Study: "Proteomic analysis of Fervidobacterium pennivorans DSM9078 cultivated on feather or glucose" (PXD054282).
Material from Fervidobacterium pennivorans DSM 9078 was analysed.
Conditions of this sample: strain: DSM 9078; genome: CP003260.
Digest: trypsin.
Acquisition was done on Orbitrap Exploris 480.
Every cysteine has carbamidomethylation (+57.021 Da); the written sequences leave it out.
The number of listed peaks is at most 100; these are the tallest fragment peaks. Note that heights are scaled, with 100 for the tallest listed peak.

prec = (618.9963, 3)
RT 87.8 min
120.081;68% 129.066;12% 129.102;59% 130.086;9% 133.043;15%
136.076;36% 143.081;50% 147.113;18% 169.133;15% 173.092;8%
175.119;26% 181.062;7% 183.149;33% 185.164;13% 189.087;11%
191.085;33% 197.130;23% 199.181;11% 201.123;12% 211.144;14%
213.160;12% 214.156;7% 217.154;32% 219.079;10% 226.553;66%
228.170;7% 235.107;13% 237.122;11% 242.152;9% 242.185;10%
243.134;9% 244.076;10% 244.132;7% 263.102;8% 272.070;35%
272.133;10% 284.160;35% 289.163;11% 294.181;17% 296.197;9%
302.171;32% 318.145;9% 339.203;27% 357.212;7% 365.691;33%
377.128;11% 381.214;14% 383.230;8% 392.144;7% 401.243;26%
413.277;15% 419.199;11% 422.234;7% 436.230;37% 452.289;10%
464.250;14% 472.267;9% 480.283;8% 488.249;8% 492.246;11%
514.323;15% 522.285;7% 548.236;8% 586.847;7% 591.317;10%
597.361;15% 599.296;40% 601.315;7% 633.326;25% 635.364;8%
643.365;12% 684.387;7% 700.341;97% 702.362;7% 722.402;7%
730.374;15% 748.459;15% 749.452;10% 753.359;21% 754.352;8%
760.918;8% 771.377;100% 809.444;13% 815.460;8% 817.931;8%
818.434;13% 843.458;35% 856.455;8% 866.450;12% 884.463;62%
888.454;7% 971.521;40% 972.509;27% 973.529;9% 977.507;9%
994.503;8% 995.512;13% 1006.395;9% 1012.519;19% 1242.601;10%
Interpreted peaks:
immonium F	120.081
immonium Y	136.076
internal AT	173.092
y1	175.119
internal PL-CO	183.149
internal PL	211.144
internal DF-CO	235.107
b2	242.185
b4-NH3++	244.132
internal DF	263.102
y2-NH3	272.133
y2	289.163
b3-H2O	339.203
b3	357.212
b6++	365.691
internal DFE	392.144
y3-NH3	419.199
b7++	422.234
y3	436.230
internal PLQI	452.289
y4	599.296
b5	633.326
y5	700.341
b6	730.374
y6-H2O	753.359
y6-NH3	754.352
y6	771.377
a7	815.460
b7	843.458
y7-H2O	866.450
y7	884.463
b8	971.521
y8-H2O	994.503
y8	1012.519
Sequence: LKDFEPLQIATYFNR 99%
Calculated monoisotopic mass: 1853.9676 Da | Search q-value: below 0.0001 | Taxon: Fervidobacterium pennivorans